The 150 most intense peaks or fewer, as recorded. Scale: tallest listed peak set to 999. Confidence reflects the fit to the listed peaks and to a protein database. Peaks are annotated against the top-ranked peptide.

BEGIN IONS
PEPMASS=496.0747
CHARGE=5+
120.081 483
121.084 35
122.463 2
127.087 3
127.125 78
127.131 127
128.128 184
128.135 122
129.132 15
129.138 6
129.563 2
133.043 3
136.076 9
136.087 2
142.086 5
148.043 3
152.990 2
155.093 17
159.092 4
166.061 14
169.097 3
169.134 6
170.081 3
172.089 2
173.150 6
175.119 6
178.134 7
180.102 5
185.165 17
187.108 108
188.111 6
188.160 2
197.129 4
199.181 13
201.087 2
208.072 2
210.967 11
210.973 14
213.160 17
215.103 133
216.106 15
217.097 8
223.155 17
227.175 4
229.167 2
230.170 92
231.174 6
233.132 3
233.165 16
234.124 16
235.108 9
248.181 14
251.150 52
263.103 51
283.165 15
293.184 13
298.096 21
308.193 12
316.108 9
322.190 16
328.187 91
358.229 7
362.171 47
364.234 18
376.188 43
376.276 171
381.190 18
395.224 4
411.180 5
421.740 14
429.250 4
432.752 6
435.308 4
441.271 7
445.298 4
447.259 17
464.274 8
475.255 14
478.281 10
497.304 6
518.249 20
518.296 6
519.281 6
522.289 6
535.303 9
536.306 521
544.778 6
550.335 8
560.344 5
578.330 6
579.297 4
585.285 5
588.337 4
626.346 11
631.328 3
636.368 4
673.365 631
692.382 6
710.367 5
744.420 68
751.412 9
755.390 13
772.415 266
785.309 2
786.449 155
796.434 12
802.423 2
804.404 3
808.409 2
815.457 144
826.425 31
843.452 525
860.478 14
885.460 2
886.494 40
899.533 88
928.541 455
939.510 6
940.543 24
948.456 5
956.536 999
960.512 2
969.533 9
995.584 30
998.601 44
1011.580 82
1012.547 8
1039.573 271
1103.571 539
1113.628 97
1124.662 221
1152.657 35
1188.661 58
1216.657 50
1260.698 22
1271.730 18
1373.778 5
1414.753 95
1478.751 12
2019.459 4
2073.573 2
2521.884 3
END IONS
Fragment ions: y1 at 376.276 | y2 at 536.306 | y3 at 673.365 | y4 at 786.449 | y5 at 899.533 | y6 at 998.601 | y7 at 1113.628 | y8 at 1260.698 | y9 at 1373.778 | b1 at 358.229 | b3++ at 322.190 | b4 at 772.415 | b5 at 843.452 | b6 at 956.536 | b7 at 1103.571 | b8 at 1216.657 | b10 at 1478.751 | y2-H2O at 518.296 | y2-NH3 at 519.281 | b3-NH3 at 626.346 | b4-NH3 at 755.390 | b5-NH3 at 826.425 | b6-NH3 at 939.510 | b7-CH4SO at 1039.573 | b8-CH4SO at 1152.657 | b10-CH4SO at 1414.753 | a4 at 744.420 | a5 at 815.457 | a6 at 928.541 | a8 at 1188.661 | internal-VL-CO at 185.165 | internal-DV-CO at 187.108 | internal-LI-CO at 199.181 | internal-EA at 201.087 | internal-VL at 213.160 | internal-DV at 215.103 | internal-IH-CO at 223.155 | internal-LI at 227.175 | internal-FD-CO at 235.108 | internal-IH at 251.150 | internal-FD at 263.103 | internal-HC[+57.0215] at 298.096 | internal-DVL at 328.187 | internal-FDV at 362.171 | internal-LIH at 364.234 | internal-LFD at 376.188 | internal-IHC[+57.0215] at 411.180 | internal-DVLI at 441.271 | internal-LFDV at 475.255 | imm. F at 120.081 | imm. C(cam) at 133.043 | cleaved tag at 230.170 | reporter at 127.125 | reporter at 127.131 | reporter at 128.128 | reporter at 128.135 | reporter at 129.132 | reporter at 129.138 | imm. F M+1 at 121.084 | internal-DV-CO M+1 at 188.111 | internal-DV M+1 at 216.106 | cleaved tag M+1 at 231.174
Potential peptides:
#1 [+229.1629]-QRQ[+0.9840]EALM[+15.9949]LFDVLIHC[+57.0215]K[+229.1629]	0.80
#2 [+229.1629]-QR[+0.9840]QEALM[+15.9949]LFDVLIHC[+57.0215]K[+229.1629]	0.10
#3 [+229.1629]-Q[+0.9840]RQEALM[+15.9949]LFDVLIHC[+57.0215]K[+229.1629]	0.10
The site of the modification is ambiguous.

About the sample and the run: The sample: organism: Gammarus lacustris; material: whole body; mixed conditions: heat shock (24.6 °C, 24 h), control 6 °C before and after exposition, pooled reference. The peptides come from proteins digested with trypsin. Acquisition instrument: Q Exactive. The peak lists were processed by MaxQuant, which moves fragments of known charge to their 1+ m/z.